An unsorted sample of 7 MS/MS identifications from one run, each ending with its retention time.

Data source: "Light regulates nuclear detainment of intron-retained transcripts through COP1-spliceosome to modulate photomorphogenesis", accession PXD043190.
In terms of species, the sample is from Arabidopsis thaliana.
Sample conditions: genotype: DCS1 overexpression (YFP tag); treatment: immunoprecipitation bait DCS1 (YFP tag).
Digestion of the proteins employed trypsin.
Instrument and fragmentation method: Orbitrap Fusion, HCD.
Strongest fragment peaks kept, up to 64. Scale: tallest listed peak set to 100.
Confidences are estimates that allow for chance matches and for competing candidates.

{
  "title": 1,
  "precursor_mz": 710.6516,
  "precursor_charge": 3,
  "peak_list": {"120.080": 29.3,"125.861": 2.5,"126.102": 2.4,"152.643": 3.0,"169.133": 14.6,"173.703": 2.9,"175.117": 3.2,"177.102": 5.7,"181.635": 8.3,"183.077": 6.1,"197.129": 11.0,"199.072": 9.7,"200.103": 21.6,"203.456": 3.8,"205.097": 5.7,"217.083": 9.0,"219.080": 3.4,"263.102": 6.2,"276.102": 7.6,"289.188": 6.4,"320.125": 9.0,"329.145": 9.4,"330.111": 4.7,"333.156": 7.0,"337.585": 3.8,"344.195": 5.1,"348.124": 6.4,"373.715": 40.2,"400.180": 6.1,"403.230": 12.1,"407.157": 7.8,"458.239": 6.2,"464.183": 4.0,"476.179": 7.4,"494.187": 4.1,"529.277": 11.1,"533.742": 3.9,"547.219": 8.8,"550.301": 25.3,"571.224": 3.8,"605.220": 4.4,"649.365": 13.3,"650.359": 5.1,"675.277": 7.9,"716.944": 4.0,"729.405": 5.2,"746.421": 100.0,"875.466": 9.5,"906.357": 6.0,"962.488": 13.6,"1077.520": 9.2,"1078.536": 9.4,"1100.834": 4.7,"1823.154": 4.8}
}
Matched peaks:
* 289.188 = y3
* 403.230 = y4
* 550.301 = y5
* 649.365 = y6
* 746.421 = y7
* 373.715 = y7++
* 875.466 = y8
* 962.488 = y9
* 1077.520 = y10
* 200.103 = b2
* 329.145 = b3
* 400.180 = b4
* 547.219 = b5
* 675.277 = b6
* 906.357 = b9
* 729.405 = y7-NH3
* 183.077 = b2-NH3
* 169.133 = int(PV-CO)
* 177.102 = int(GF-CO)
* 197.129 = int(PV)
* 199.072 = int(SE-H2O)
* 205.097 = int(GF)
* 217.083 = int(SE)
* 219.080 = int(AM[+15.9949])
* 263.102 = int(FD)
* 276.102 = int(M[+15.9949]Q)
* 320.125 = int(GFD)
* 330.111 = int(EAM[+15.9949]-H2O)
* 333.156 = int(FNA)
* 344.195 = int(PVF)
* 348.124 = int(EAM[+15.9949])
* 407.157 = int(SGFD)
* 458.239 = int(PVFN)
* 476.179 = int(QEAM[+15.9949])
* 529.277 = int(PVFNA)
* 120.080 = imm. F
Best hit: AQEAM[+15.9949]QSSGFDSEPVFNAAK
Match confidence: high
RT: 65.6 min

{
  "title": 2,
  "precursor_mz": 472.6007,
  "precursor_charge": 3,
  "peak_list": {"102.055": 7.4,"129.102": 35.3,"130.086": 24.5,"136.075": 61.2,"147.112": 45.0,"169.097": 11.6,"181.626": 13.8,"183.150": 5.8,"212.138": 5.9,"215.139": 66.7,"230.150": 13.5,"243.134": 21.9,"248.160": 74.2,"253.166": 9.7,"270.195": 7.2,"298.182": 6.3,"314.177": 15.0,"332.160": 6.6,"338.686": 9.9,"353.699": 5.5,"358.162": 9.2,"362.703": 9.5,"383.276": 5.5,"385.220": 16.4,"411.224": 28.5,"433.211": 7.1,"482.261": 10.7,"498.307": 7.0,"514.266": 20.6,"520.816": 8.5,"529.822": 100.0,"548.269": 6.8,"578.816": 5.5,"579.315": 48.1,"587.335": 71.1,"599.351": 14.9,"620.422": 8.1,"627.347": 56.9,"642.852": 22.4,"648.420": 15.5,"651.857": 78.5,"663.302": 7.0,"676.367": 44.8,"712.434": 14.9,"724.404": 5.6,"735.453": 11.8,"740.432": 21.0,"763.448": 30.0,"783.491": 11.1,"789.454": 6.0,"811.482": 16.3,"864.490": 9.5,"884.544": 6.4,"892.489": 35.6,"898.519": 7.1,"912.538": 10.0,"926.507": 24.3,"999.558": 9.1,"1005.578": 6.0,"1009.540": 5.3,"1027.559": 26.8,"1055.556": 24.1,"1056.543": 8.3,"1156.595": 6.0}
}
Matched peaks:
* 147.112 = y1
* 248.160 = y2
* 411.224 = y3
* 482.261 = y4
* 579.315 = y5
* 676.367 = y6
* 338.686 = y6++
* 789.454 = y7
* 529.822 = y9++
* 587.335 = y10++
* 651.857 = y11++
* 243.134 = b2
* 358.162 = b3
* 627.347 = b5
* 314.177 = b5++
* 740.432 = b6
* 1005.578 = b9
* 129.102 = y1-H2O
* 130.086 = y1-NH3
* 230.150 = y2-H2O
* 520.816 = y9-H2O++
* 578.816 = y10-NH3++
* 642.852 = y11-H2O++
* 215.139 = a2
* 599.351 = a5
* 712.434 = a6
* 169.097 = int(PA)
* 270.195 = int(LR)
* 332.160 = int(PAY)
* 383.276 = int(LRI)
* 385.220 = int(DLR)
* 433.211 = int(PAYT)
* 498.307 = int(DLRI)
* 514.266 = int(EDLR)
* 102.055 = imm. E
* 136.075 = imm. Y
Best hit: LEDLRIPPAYTK
Match confidence: high
RT: 64.8 min

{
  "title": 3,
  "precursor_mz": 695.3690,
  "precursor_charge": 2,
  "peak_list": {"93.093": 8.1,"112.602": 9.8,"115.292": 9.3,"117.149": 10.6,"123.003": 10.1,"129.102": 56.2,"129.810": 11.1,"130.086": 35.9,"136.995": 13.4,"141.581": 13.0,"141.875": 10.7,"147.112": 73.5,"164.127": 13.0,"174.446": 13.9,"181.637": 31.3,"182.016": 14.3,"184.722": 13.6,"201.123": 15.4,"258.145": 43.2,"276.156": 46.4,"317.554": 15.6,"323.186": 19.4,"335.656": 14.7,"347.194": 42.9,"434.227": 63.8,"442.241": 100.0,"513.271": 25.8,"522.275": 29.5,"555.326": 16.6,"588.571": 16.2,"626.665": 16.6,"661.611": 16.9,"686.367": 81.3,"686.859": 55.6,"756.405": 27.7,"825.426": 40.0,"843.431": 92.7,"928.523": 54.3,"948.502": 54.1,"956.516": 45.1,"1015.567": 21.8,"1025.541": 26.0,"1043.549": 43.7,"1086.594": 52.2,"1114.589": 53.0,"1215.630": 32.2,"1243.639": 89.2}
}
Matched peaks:
* 147.112 = y1
* 276.156 = y2
* 347.194 = y3
* 434.227 = y4
* 948.502 = y10
* 442.241 = b4
* 555.326 = b5
* 756.405 = b8
* 843.431 = b9
* 956.516 = b10
* 1043.549 = b11
* 522.275 = b11++
* 1114.589 = b12
* 1243.639 = b13
* 129.102 = y1-H2O
* 130.086 = y1-NH3
* 258.145 = y2-H2O
* 1215.630 = y13-H2O
* 825.426 = b9-H2O
* 1025.541 = b11-H2O
* 513.271 = b11-H2O++
* 928.523 = a10
* 1086.594 = a12
* 686.367 = precursor-H2O++
* 686.859 = precursor-NH3++
* 201.123 = int(LS)
Best hit: RAVDLSGGSISAEK
Match confidence: high
RT: 35.0 min

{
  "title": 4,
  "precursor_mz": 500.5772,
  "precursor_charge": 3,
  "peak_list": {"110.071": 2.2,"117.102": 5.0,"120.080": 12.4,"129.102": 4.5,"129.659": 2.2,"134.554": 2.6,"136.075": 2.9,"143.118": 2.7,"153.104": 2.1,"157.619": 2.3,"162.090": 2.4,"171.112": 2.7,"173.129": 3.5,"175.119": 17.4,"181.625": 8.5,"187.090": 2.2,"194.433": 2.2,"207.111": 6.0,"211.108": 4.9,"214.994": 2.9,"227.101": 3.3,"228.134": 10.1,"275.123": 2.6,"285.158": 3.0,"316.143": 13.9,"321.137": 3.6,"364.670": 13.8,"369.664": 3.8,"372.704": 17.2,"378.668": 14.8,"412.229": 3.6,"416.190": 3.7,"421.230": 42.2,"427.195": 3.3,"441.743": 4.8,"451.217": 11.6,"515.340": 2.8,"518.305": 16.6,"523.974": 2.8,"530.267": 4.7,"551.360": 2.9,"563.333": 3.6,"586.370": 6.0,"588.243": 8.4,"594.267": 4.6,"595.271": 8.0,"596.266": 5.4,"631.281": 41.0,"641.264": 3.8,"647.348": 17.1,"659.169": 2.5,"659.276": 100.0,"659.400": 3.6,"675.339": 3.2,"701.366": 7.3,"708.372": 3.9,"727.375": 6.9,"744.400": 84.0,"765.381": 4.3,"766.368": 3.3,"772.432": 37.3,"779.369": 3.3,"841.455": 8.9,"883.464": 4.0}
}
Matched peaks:
* 175.119 = y1
* 518.305 = y4
* 647.348 = y5
* 744.400 = y6
* 372.704 = y6++
* 841.455 = y7
* 421.230 = y7++
* 416.190 = b4
* 588.243 = b6
* 659.276 = b7
* 378.668 = b8++
* 427.195 = b9++
* 727.375 = y6-NH3
* 412.229 = y7-H2O++
* 641.264 = b7-H2O
* 321.137 = b7-H2O++
* 369.664 = b8-H2O++
* 631.281 = a7
* 227.101 = int(PE)
Best hit: GSDRDGAPPENTKR
Match confidence: high
RT: 27.5 min

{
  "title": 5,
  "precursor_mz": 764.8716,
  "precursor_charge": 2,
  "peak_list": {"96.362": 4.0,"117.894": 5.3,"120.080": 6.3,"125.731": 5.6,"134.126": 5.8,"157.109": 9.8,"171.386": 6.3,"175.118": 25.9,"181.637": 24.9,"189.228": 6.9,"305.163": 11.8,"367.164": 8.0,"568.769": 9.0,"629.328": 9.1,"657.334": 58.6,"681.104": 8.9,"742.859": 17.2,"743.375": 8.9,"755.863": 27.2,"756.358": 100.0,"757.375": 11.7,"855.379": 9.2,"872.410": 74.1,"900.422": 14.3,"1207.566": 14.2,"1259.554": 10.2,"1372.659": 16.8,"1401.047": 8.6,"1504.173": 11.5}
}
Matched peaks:
* 175.118 = y1
* 657.334 = y5
* 900.422 = y8
* 1259.554 = y11
* 1372.659 = y12
* 629.328 = b5
* 757.375 = b7
* 872.410 = b8
* 568.769 = b10++
* 1207.566 = b11
* 157.109 = y1-H2O
* 305.163 = y2-NH3
* 855.379 = b8-NH3
* 755.863 = precursor-H2O++
* 756.358 = precursor-NH3++
* 120.080 = imm. F
Best hit: RLTEEAGDYTAFR
Match confidence: high
RT: 50.3 min

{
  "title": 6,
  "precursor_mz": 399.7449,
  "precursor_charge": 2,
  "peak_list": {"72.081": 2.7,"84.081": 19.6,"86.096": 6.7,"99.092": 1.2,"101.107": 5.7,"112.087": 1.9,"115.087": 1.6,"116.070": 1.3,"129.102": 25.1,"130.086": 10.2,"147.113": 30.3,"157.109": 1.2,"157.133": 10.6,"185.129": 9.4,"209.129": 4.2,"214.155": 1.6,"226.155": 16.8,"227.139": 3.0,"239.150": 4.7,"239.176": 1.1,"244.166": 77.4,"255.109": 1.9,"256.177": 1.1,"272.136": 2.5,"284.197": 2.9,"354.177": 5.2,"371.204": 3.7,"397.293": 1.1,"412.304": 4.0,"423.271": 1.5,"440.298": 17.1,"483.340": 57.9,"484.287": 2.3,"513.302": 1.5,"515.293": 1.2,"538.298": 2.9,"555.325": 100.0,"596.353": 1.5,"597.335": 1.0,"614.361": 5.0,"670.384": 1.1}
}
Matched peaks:
* 147.113 = y1
* 244.166 = y2
* 515.293 = y4
* 614.361 = y5
* 185.129 = b2
* 284.197 = b3
* 440.298 = b4
* 555.325 = b5
* 129.102 = y1-H2O
* 130.086 = y1-NH3
* 226.155 = y2-H2O
* 227.139 = y2-NH3
* 596.353 = y5-H2O
* 597.335 = y5-NH3
* 423.271 = b4-NH3
* 538.298 = b5-NH3
* 157.133 = a2
* 412.304 = a4
* 256.177 = int(VR)
* 272.136 = int(RD)
* 371.204 = int(VRD)
* 484.287 = int(LVRD)
* 72.081 = imm. V
* 84.081 = imm. K-NH3
* 86.096 = imm. L/I
* 101.107 = imm. K
* 112.087 = imm. R-NH3
Best hit: ALVRDPK
Match confidence: high
RT: 15.2 min

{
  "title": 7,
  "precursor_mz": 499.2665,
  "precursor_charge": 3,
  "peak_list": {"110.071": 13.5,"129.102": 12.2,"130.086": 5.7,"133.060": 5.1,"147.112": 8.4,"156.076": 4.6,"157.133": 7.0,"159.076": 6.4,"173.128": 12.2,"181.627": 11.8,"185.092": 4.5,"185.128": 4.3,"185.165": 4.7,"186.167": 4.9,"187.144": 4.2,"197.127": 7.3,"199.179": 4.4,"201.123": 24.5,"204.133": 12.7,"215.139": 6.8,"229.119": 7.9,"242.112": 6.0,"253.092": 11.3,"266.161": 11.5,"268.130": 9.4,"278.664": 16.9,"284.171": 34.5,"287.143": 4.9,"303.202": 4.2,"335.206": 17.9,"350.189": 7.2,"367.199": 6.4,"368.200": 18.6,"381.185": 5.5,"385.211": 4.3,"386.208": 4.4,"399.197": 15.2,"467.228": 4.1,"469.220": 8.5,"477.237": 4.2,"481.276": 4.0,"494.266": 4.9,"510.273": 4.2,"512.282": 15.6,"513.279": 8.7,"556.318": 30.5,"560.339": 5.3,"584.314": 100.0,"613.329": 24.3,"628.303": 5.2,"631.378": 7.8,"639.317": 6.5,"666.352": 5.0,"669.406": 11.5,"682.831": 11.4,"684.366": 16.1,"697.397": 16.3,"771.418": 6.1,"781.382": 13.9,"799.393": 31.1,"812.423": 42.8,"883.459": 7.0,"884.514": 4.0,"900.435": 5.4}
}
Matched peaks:
* 147.112 = y1
* 284.171 = y2
* 399.197 = y3
* 512.282 = y4
* 613.329 = y5
* 684.366 = y6
* 799.393 = y7
* 185.128 = b2
* 513.279 = b5
* 584.314 = b6
* 697.397 = b7
* 812.423 = b8
* 883.459 = b9
* 129.102 = y1-H2O
* 130.086 = y1-NH3
* 266.161 = y2-H2O
* 381.185 = y3-H2O
* 494.266 = y4-H2O
* 666.352 = y6-H2O
* 781.382 = y7-H2O
* 157.133 = a2
* 556.318 = a6
* 669.406 = a7
* 187.144 = int(TI-CO)
* 197.127 = int(TI-H2O)
* 201.123 = int(ID-CO)
* 215.139 = int(TI)
* 229.119 = int(ID)
* 253.092 = int(DH)
* 110.071 = imm. H
Best hit: AIRDGAIDATIDHK
Match confidence: high
RT: 34.7 min